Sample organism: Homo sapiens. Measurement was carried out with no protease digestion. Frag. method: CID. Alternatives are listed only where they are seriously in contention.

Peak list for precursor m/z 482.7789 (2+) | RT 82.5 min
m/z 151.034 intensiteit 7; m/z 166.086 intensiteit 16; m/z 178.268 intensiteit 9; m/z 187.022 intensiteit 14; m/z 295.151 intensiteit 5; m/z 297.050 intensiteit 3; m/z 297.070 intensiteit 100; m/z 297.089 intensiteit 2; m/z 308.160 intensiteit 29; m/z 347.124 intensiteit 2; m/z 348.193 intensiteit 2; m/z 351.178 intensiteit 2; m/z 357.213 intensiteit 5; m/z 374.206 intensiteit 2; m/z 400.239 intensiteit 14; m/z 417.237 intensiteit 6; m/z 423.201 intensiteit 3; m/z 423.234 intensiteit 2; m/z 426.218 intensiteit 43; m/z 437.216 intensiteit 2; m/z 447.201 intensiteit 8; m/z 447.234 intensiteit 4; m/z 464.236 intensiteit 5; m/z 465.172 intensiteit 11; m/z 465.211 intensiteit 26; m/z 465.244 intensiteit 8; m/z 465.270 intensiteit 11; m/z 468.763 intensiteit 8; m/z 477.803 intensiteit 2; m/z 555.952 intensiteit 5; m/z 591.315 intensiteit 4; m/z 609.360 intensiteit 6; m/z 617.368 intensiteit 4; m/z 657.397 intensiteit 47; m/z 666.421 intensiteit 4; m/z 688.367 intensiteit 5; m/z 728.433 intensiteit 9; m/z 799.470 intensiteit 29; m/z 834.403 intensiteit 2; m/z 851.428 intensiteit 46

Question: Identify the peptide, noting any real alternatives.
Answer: IYAPLVAAF (prob. 99%)

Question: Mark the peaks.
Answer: 166.086 -> y1, 308.160 -> y3, 348.193 -> b3, 617.368 -> y6, 657.397 -> b6, 728.433 -> b7, 799.470 -> b8

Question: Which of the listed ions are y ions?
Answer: y1, y3 and y6.

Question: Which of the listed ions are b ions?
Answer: b3, b6, b7 and b8.

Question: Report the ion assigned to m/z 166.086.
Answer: Identity of m/z 166.086: y1 - the last residue (F), charge 1+.

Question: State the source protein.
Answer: Attractin (ATRN, O75882), residues 194 to 202.